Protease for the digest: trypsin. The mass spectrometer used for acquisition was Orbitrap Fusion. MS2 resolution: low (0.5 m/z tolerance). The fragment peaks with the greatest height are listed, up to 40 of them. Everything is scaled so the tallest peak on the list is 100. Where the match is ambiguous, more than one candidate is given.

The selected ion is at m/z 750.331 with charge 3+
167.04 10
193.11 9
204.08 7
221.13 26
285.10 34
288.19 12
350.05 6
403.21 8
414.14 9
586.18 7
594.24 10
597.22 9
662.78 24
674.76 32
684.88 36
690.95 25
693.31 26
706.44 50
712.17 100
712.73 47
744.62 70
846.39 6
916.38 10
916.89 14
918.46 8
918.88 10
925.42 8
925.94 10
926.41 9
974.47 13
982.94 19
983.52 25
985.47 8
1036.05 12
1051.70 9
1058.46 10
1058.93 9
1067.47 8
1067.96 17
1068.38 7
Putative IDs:
  M(+15.99)HEGDEGPGHH(+57.02)HKPGLGEGTP | 10%
  M(+15.99)HEGDEGPGH(+57.02)HHKPGLGEGTP | 10%
  M(+15.99)HEGDEGPGHHH(+57.02)KPGLGEGTP | 5%
  M(+15.99)HEGDEGPGHHHK(+57.02)PGLGEGTP | 5%
Interpreted peaks for the leading candidate: b20^3 at 712.17 | parent-H2O^3 at 744.62 | b2 at 285.10 | y13^2 at 690.95 | y12^2 at 662.78 | y19^2 at 982.94 | b20^2 at 1067.96 | b20-H2O^2 at 1058.46 | y18^2 at 918.88 | y11^2 at 594.24 | b9 at 926.41 | y20^2 at 1051.70 | b3 at 414.14 | y4 at 403.21 | b5 at 586.18